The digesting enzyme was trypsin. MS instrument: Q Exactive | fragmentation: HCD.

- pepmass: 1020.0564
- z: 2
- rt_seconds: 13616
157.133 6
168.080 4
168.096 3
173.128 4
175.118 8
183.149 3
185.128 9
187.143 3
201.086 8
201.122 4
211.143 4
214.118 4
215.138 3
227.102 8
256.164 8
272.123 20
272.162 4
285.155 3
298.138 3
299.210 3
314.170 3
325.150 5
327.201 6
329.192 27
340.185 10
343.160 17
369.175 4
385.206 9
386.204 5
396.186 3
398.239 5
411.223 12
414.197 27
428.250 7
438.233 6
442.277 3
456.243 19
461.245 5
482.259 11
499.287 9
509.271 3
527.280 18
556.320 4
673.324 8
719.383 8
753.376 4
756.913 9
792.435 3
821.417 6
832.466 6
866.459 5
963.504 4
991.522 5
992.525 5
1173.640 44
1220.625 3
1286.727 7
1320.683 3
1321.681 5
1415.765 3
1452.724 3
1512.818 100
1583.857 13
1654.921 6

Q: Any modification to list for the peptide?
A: The answer is no.

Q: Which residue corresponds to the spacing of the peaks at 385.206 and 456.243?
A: Gap of 71.037 observed, consistent with residue mass 71.037 for alanine (A).

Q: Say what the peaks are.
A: a2+ 157.133 | y1+ 175.118 | int(LP-CO) 183.149 | b2+ 185.128 | int(AE) 201.086 | int(LP) 211.143 | int(PE) 227.102 | b3+ 256.164 | int(AEA) 272.123 | int(APE) 298.138 | int(IAE) 314.170 | y3+ 329.192 | int(PEL) 340.185 | int(AEAA) 343.160 | int(EAAP) 369.175 | b4+ 385.206 | int(APEL) 411.223 | a5+ 428.250 | b5-H2O+ 438.233 | y4+ 442.277 | b5+ 456.243 | a6+ 499.287 | b6-H2O+ 509.271 | b6+ 527.280 | y5+ 556.320 | y6+ 719.383 | b8+ 753.376 | y13++ 756.913 | y14++ 792.435 | y7+ 832.466 | b9+ 866.459 | b10+ 963.504 | y10+ 1173.640 | y11+ 1286.727 | y12+ 1415.765 | y13+ 1512.818 | y14+ 1583.857

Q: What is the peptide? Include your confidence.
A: AIAEAAPELPLMLYNIPGR
Est. probability: 99%

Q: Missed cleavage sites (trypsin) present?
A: Missed cleavages: none.

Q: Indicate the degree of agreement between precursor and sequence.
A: Calc. m/z 1020.0533, error +3.0 ppm.

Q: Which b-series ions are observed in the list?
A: b2, b3, b4, b5, b6, b8, b9 and b10.